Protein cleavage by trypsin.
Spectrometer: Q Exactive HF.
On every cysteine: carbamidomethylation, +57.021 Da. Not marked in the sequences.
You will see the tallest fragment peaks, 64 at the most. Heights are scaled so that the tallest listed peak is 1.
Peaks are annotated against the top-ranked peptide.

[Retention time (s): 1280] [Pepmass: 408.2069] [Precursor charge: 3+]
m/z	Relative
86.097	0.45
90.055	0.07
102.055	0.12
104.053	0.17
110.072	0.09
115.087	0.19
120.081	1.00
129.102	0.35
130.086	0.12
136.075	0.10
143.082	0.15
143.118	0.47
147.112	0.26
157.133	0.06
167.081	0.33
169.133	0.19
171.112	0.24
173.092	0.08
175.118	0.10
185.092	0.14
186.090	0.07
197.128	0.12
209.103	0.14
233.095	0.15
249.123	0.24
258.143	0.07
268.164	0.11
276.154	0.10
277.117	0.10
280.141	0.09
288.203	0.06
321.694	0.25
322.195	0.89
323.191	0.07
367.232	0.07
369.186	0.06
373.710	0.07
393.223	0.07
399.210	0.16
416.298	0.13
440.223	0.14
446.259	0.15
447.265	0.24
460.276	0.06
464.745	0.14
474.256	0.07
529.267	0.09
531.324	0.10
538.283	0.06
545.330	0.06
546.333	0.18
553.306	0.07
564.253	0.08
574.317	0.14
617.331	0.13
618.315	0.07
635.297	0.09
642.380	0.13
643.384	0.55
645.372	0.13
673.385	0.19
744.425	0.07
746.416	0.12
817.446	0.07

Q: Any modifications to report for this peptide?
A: None.

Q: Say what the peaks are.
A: 86.097: Imm-L/I; 102.055: Imm-E; 120.081: Imm-F; 129.102: y1-H2O; 130.086: y1-NH3; 147.112: y1; 249.123: a2; 277.117: b2; 323.191: y5^2; 373.710: y6^2; 416.298: y3; 464.745: y8-H2O^2; 529.267: y9-H2O^2; 531.324: y4; 538.283: y9^2; 645.372: y5; 746.416: y6; 817.446: y7

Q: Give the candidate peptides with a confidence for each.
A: FEEATNDLRK (0.99)
Apparently also in the isolation window: VAPVAVEK, charge 2, m/z 406.75; its peaks: 171.112: b2; 268.164: b3; 276.154: y2; 367.232: b4; 446.259: y4; 545.330: y5; 642.380: y6